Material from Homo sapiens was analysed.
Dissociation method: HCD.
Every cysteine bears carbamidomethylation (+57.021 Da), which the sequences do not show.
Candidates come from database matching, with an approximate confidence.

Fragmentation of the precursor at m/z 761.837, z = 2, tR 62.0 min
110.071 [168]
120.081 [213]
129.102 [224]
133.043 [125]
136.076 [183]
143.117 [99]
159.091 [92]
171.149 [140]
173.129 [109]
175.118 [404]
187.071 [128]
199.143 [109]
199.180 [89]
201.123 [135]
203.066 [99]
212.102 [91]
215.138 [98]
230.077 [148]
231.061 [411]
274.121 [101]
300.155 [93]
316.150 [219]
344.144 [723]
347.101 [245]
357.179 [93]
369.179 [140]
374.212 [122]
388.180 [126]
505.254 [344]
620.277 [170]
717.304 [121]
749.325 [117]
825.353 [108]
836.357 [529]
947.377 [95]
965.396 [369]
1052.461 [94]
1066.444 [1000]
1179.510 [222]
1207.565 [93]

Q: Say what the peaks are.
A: [(175.118, "y1+"), (374.212, "y3+"), (505.254, "y4+"), (620.277, "y5+"), (749.325, "y6+"), (836.357, "y7+"), (965.396, "y8+"), (1066.444, "y9+"), (231.061, "b2+"), (344.144, "b3+"), (947.377, "y8-H2O+"), (203.066, "a2+"), (316.150, "a3+"), (215.138, "internal-LT")]

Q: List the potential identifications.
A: DDLLTESEDMAQR (prob. 0.99)

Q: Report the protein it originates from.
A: Dynamin-1-like protein (DNM1L, O00429), residues 697 to 709.

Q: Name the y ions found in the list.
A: y1, y3, y4, y5, y6, y7, y8 and y9.